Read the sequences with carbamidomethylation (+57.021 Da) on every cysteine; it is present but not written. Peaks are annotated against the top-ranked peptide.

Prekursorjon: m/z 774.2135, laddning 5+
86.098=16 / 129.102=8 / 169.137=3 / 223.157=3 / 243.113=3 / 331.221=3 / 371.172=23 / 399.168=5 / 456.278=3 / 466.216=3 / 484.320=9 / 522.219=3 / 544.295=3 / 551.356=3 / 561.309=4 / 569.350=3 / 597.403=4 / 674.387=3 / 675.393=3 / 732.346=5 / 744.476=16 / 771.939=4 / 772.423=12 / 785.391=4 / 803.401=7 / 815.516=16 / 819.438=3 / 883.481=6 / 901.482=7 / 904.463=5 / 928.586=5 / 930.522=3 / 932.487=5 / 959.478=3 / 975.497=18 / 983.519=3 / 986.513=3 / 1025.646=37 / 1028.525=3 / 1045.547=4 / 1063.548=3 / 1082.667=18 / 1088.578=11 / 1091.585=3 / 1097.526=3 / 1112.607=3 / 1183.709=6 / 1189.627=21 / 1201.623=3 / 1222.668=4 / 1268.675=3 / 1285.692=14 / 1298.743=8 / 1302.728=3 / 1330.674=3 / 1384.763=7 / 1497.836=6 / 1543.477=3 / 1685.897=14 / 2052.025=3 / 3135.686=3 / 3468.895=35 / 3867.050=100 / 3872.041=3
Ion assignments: 86.098: imm(L/I) | 331.221: y2 | 371.172: a4 | 399.168: b4 | 561.309: int(PVHIN) | 732.346: b7 | 883.481: y7-NH3 | 904.463: b16-NH3(2+) | 932.487: y24(3+) | 959.478: b9 | 1091.585: b19(2+) | 1201.623: b11 | 1268.675: y11-NH3 | 1285.692: y11 | 1384.763: y12 | 1497.836: y13 | 1685.897: y15 | 3135.686: y27 | 3468.895: y30 | 3867.050: precursor
Putative IDs:
* [-17.0265]-QMGVPVHINIEEIRKPELDGMLVAQSVAQQLERR: 90%
Modified residues: cyclisation to pyroglutamate on the N-terminus; Elemental formula: C167H280N50O51S2; Theoretical neutral mass: 3866.0295 Da; Intensity explained: 48%; Bond coverage: 10 of 33; Protein's organism: Pseudomonas fluorescens; Measured neutral mass: 3866.031 Da; Order not shown by the fragments: Q1-V4, P5-H7, I8-N9, E12-D19, G20-M21, A24-E32

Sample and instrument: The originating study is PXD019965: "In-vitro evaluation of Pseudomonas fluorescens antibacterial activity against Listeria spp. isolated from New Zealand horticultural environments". The sample derives from Pseudomonas fluorescens. Sample details: material: cells; medium: BHI broth; time: 24 h growth; extract: whole-cell lysate, tryptic digest. Peptides were produced with trypsin as the protease. Data were collected on TripleTOF 6600.